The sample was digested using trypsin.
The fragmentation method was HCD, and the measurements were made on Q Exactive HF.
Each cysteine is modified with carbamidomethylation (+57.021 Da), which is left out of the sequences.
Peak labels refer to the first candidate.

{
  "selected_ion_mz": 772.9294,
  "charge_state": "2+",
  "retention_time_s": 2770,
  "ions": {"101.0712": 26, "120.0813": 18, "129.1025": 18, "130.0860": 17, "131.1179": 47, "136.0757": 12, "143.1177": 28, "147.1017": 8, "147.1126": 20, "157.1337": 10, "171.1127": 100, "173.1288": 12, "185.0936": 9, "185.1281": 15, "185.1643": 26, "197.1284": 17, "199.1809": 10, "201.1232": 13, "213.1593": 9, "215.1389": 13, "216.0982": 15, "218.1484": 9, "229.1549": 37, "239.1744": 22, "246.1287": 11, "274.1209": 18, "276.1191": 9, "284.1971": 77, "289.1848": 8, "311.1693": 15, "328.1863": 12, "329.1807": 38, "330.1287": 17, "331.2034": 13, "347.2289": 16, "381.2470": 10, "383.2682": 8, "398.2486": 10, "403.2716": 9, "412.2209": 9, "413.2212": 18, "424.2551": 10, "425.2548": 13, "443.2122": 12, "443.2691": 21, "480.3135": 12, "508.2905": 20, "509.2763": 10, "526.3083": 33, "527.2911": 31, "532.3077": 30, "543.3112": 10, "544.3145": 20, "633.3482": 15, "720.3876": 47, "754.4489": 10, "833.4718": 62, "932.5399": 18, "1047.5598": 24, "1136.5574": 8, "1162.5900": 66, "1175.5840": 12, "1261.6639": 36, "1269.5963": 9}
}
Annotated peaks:
y1 +K 147.11
y3 +SL 347.23
y5 +GQ 532.31
y7 +ST 720.39
y8 +I 833.47
y9 +V 932.54
y10 +D 1047.56
y11 +D 1162.59
y12 +V 1261.66
b2 +VA 171.11
b3 +L 284.20
b4 +V 383.27
y1-H2O 129.10
y1-NH3 130.09
a2 143.12
int(AL-CO) 157.13
int(IS-CO) 173.13
int(AL) 185.13
int(LV-CO) 185.16
int(IS) 201.12
int(LV) 213.16
int(QS) 216.10
int(QSL-H2O) 311.17
int(LVD) 328.19
int(QSL) 329.18
int(VDD) 330.13
int(LVDD) 443.21
immonium Q 101.07
Best candidate: VALVDDVISTGQSLK
Chance of being right: 0.99
PTMs: none
Elemental formula: C67H117N17O24
Monoisotopic mass: 1543.8457 Da
Error: -1.0 ppm
Intensity explained: 59%
Observed mass: 1543.844 Da
Residues whose order the peaks leave open: V1-A2, S9-T10, G11-Q12, S13-L14